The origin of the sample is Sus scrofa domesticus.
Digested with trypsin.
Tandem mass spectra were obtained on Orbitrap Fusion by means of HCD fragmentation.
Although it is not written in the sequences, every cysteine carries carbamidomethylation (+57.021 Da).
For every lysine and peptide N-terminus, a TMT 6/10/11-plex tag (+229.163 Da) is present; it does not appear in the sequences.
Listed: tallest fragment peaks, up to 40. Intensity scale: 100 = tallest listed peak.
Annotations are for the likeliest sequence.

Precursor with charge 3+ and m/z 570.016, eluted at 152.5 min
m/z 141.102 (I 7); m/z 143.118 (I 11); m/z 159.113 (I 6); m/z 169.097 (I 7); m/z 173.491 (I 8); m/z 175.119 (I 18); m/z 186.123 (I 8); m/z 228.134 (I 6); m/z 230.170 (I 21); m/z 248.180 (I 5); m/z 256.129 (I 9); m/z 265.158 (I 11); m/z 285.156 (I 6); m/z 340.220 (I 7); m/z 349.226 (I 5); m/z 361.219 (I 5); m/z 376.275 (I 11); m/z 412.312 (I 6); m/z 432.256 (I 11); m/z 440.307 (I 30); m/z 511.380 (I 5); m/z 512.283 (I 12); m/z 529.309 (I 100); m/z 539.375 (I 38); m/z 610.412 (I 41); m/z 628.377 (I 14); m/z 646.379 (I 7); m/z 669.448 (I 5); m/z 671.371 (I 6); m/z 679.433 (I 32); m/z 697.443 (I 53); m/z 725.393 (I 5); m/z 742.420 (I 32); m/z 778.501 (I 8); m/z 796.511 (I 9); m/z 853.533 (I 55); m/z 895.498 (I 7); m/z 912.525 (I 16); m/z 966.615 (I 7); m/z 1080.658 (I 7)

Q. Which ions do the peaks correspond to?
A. 141.10: internal-PA-CO, 169.10: internal-PA, 175.12: y1+, 228.13: internal-LN, 230.17: intact tag, 256.13: internal-PAS, 265.16: y5++, 285.16: internal-GLN, 361.22: y3+, 412.31: a2+, 432.26: y4+, 440.31: b2+, 511.38: a3+, 512.28: y5-NH3+, 529.31: y5+, 539.38: b3+, 610.41: b4+, 628.38: y6+, 669.45: a5+, 679.43: b5-H2O+, 697.44: b5+, 725.39: y7-NH3+, 742.42: y7+, 778.50: b6-H2O+, 796.51: b6+, 853.53: b7+, 895.50: y9-NH3+, 912.53: y9+, 966.62: b8+, 1080.66: b9+

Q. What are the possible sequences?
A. PLVASVGLNVPASVR [near certain]

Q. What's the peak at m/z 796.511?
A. What appears at m/z 796.511 is b6+, namely the first 6 residues (PLVASV), charge 1+.

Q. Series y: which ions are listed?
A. y1, y3, y4, y5, y6, y7 and y9.